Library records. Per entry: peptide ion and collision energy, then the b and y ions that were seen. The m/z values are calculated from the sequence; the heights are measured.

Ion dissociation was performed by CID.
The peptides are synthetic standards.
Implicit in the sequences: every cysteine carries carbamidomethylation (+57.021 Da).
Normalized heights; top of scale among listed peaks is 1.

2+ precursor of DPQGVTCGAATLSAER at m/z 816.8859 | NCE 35
304.162 (I=0.020) = y2
341.146 (I=0.020) = b3
375.199 (I=0.050) = y3
398.167 (I=0.090) = b4
462.231 (I=0.220) = y4
497.235 (I=0.310) = b5
568.772 (I=0.020) = y11^2+
575.315 (I=0.120) = y5
598.283 (I=0.110) = b6
676.362 (I=0.250) = y6
710.846 (I=0.170) = y14^2+
747.400 (I=0.260) = y7
758.314 (I=0.110) = b7
759.372 (I=0.230) = y15^2+
875.458 (I=0.310) = y9
886.372 (I=0.170) = b9
957.409 (I=0.130) = b10
1035.489 (I=0.320) = y10
1058.457 (I=0.060) = b11
1136.536 (I=1.000) = y11
1171.541 (I=0.100) = b12
1235.605 (I=0.090) = y12
1258.573 (I=0.040) = b13
1292.626 (I=0.250) = y13
1329.610 (I=0.010) = b14
1420.685 (I=0.010) = y14
1458.653 (I=0.040) = b15

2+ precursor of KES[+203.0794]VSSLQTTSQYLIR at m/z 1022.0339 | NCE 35
288.203 (I=0.030) = y2
401.287 (I=0.210) = y3
531.769 (I=0.120) = b8^2+
564.350 (I=0.320) = y4
582.293 (I=0.020) = b9^2+
647.325 (I=0.030) = b4
692.409 (I=0.180) = y5
748.409 (I=0.020) = y13^2+
779.441 (I=0.590) = y6
821.389 (I=0.030) = b6
878.436 (I=0.010) = b14^2+
880.489 (I=0.630) = y7
893.465 (I=0.070) = y14^2+
934.473 (I=0.070) = b7
957.986 (I=0.090) = y15^2+
981.536 (I=1.000) = y8
1062.531 (I=0.170) = b8
1109.595 (I=0.980) = y9
1163.579 (I=0.030) = b9
1222.679 (I=0.320) = y10
1264.627 (I=0.050) = b10
1309.711 (I=0.410) = y11
1351.659 (I=0.020) = b11
1396.743 (I=0.800) = y12
1479.717 (I=0.040) = b12
1495.812 (I=0.130) = y13
1642.781 (I=0.020) = b13
1755.865 (I=0.030) = b14
1785.923 (I=0.060) = y14
1868.949 (I=0.130) = b15
1914.965 (I=0.030) = y15

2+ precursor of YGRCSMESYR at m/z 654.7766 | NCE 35
221.092 (I=0.030) = b2
338.182 (I=0.140) = y2
343.152 (I=0.030) = y5^2+
377.193 (I=0.200) = b3
378.152 (I=0.040) = b6^2+
386.668 (I=0.020) = y6^2+
425.214 (I=0.850) = y3
442.673 (I=0.040) = b7^2+
466.684 (I=0.020) = y7^2+
486.189 (I=0.060) = b8^2+
537.224 (I=0.110) = b4
544.734 (I=0.220) = y8^2+
554.257 (I=0.210) = y4
567.721 (I=0.060) = b9^2+
573.245 (I=0.120) = y9^2+
624.256 (I=0.350) = b5
685.297 (I=0.170) = y5
755.296 (I=0.190) = b6
772.329 (I=0.390) = y6
884.339 (I=1.000) = b7
932.360 (I=0.720) = y7
971.371 (I=0.320) = b8
1134.434 (I=0.360) = b9

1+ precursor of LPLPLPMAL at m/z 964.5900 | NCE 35
324.228 (I=0.070) = b3
334.180 (I=0.010) = y3
421.281 (I=0.160) = b4
431.232 (I=0.730) = y4
534.365 (I=0.440) = b5
544.316 (I=0.040) = y5
631.418 (I=0.010) = b6
641.369 (I=1.000) = y6
754.453 (I=0.210) = y7
762.458 (I=0.190) = b7
833.495 (I=0.560) = b8
851.506 (I=0.220) = y8

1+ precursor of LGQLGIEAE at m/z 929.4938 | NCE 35
299.171 (I=0.030) = b3
412.255 (I=0.030) = b4
461.224 (I=0.020) = y4
469.277 (I=0.060) = b5
518.246 (I=0.060) = y5
582.361 (I=0.290) = b6
631.330 (I=0.140) = y6
711.404 (I=0.530) = b7
759.388 (I=0.100) = y7
782.441 (I=1.000) = b8
816.410 (I=0.070) = y8

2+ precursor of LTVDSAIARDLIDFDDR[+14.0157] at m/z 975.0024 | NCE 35
304.162 (I=0.300) = y2
419.188 (I=0.020) = y3
566.257 (I=0.530) = y4
681.284 (I=0.070) = y5
700.388 (I=0.010) = b7
717.373 (I=0.010) = y12^2+
760.889 (I=1.000) = y13^2+
771.425 (I=0.010) = b8
794.368 (I=0.030) = y6
818.402 (I=0.020) = y14^2+
867.936 (I=0.030) = y15^2+
907.452 (I=0.230) = y7
927.526 (I=0.080) = b9
1022.479 (I=0.070) = y8
1042.553 (I=0.250) = b10
1155.637 (I=0.040) = b11
1268.721 (I=0.090) = b12
1383.748 (I=0.820) = b13
1530.816 (I=0.020) = b14
1645.843 (I=0.580) = b15
1760.870 (I=0.240) = b16

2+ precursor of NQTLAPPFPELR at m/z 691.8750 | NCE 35
243.109 (I=0.040) = b2
288.203 (I=0.040) = y2
344.156 (I=0.020) = b3
428.240 (I=0.020) = y7^2+
457.241 (I=0.060) = b4
514.298 (I=0.070) = y4
520.300 (I=0.020) = y9^2+
528.278 (I=0.310) = b5
570.824 (I=0.030) = y10^2+
625.330 (I=0.050) = b6
634.854 (I=0.050) = y11^2+
661.367 (I=0.060) = y5
722.383 (I=0.020) = b7
758.420 (I=0.040) = y6
855.472 (I=1.000) = y7
869.452 (I=0.050) = b8
926.509 (I=0.370) = y8
966.504 (I=0.010) = b9
1039.594 (I=0.060) = y9
1095.547 (I=0.020) = b10
1140.641 (I=0.070) = y10
1208.631 (I=0.020) = b11